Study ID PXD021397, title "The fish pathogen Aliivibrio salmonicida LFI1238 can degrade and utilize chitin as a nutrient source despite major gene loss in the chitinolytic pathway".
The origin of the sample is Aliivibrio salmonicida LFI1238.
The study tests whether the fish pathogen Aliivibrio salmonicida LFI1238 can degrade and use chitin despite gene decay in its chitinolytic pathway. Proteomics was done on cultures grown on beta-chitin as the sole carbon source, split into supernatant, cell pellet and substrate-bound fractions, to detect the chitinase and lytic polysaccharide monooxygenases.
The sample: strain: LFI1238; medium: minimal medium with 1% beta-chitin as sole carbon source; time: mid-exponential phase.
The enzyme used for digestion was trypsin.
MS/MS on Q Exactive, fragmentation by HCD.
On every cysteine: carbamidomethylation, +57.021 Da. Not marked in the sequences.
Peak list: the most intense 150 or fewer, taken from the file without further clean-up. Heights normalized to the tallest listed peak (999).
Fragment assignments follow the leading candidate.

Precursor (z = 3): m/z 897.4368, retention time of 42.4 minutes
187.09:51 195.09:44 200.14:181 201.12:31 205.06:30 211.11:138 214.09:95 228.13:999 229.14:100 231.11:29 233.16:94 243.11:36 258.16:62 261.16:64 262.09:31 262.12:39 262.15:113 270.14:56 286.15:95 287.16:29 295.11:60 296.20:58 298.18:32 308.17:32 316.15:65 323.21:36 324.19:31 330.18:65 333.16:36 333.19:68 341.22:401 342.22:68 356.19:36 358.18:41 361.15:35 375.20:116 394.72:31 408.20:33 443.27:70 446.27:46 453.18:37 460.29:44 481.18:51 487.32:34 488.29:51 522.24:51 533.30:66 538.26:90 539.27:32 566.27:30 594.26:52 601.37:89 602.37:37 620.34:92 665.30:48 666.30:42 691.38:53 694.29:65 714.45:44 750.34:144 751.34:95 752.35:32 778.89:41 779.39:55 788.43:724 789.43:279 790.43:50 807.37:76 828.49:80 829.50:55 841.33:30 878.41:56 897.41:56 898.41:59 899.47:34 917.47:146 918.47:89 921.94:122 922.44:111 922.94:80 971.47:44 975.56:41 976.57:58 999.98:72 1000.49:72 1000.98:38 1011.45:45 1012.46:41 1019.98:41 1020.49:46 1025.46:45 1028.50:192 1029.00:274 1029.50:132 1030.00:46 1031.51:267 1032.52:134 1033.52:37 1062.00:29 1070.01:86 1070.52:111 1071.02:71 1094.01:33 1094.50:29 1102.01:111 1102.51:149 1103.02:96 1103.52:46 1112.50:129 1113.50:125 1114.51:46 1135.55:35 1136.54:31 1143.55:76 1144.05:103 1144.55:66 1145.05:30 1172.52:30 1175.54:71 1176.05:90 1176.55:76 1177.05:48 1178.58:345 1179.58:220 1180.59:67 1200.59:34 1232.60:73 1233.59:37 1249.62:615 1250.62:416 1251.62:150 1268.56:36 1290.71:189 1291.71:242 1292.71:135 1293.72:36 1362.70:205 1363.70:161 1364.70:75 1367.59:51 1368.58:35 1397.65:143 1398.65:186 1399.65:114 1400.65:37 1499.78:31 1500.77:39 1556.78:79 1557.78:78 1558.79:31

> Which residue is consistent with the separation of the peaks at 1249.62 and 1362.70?
Delta = 113.08; match: leucine or isoleucine (L/I) (residue mass 113.08).

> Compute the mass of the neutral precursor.
The value is 2689.289 Da, the product of (m/z − 1.00728) and 3.

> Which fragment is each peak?
internal GH at 195.09, a2 at 200.14, internal SL at 201.12, internal M[Oxidation]G at 205.06, b2-NH3 at 211.11, b2 at 228.13, b2 iso1 at 229.14, internal LF-CO at 233.16, internal LF at 261.16, internal M[Oxidation]GG at 262.09, internal FN at 262.12, y2 at 262.15, internal FM[Oxidation] at 295.11, internal GHI at 308.17, b3-H2O at 323.21, b3-NH3 at 324.19, y3 at 333.19, b3 at 341.22, b3 iso1 at 342.22, internal M[Oxidation]GGV at 361.15, internal NLF at 375.20, y8^2 at 394.72, internal LFM[Oxidation] at 408.20, y4 at 446.27, a4 at 460.29, b4 at 488.29, internal NLFM[Oxidation] at 522.24, y5 at 533.30, y6 at 620.34, y7 at 691.38, y15^2 at 778.89, y8 at 788.43, y8 iso1 at 789.43, y8 iso2 at 790.43, y9 at 917.47, y9 iso1 at 918.47, y18^2 at 921.94, y18^2 iso1 at 922.44, y18^2 iso2 at 922.94, y19^2 at 971.47, y20^2 at 999.98, y20^2 iso1 at 1000.49, y20^2 iso2 at 1000.98, y21-NH3^2 at 1019.98, y21-NH3^2 iso1 at 1020.49, y21^2 at 1028.50, y21^2 iso1 at 1029.00, y21^2 iso2 at 1029.50, y21^2 iso3 at 1030.00, y10 at 1031.51, y10 iso1 at 1032.52, y10 iso2 at 1033.52, y22-CH4SO^2 at 1070.01, y22-CH4SO^2 iso1 at 1070.52, y22-CH4SO^2 iso2 at 1071.02, y22^2 at 1102.01, y22^2 iso1 at 1102.51, y22^2 iso2 at 1103.02, y22^2 iso3 at 1103.52, y23-CH4SO^2 at 1143.55, y23-CH4SO^2 iso1 at 1144.05, y23-CH4SO^2 iso2 at 1144.55, y23-CH4SO^2 iso3 at 1145.05, y23^2 at 1175.54, y23^2 iso1 at 1176.05, y23^2 iso2 at 1176.55, y23^2 iso3 at 1177.05, y11 at 1178.58, y11 iso1 at 1179.58, y11 iso2 at 1180.59, y12-NH3 at 1232.60, y12-NH3 iso1 at 1233.59, y12 at 1249.62, y12 iso1 at 1250.62, y12 iso2 at 1251.62, y13 at 1362.70, y13 iso1 at 1363.70, y13 iso2 at 1364.70, y15 at 1556.78, y15 iso1 at 1557.78, y15 iso2 at 1558.79

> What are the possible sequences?
- INLFM[Oxidation]GGVGNDGHIAFNEPASSLASR - near certain